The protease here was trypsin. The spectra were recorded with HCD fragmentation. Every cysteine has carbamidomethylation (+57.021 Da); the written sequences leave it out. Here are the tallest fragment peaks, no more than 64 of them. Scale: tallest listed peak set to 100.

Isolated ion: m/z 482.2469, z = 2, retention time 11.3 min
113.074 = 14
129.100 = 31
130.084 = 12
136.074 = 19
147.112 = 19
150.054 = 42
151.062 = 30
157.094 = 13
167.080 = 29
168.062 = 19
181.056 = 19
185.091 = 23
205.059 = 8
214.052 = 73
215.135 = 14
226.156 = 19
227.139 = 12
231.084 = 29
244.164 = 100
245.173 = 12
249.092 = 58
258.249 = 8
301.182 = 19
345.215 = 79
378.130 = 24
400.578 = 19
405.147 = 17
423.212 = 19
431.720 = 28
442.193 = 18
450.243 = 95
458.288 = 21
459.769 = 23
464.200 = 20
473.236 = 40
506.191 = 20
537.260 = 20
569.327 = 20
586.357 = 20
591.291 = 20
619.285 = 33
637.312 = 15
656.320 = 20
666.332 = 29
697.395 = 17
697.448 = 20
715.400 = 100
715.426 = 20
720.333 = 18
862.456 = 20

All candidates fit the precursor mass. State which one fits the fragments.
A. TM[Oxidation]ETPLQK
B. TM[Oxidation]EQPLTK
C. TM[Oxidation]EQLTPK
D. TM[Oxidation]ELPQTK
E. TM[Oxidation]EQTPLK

C
b and y ions matched: 6 for A, 8 for B, 12 for C, 6 for D and 8 for E.

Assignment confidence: firm, 99%
Fragment ions:
130.084: y1-NH3
147.112: y1
185.091: b2-CH4SO
226.156: y2-H2O
227.139: y2-NH3
231.084: b2-H2O
244.164: y2
249.092: b2
345.215: y3
378.130: b3
405.147: internal M[Oxidation]EQ
423.212: y7-NH3 2+
431.720: y7 2+
442.193: b4-CH4SO
450.243: precursor-CH4SO 2+
458.288: y4
473.236: precursor-H2O 2+
506.191: b4
569.327: y5-NH3
586.357: y5
619.285: b5
656.320: b6-CH4SO
697.395: y6-H2O
715.400: y6
720.333: b6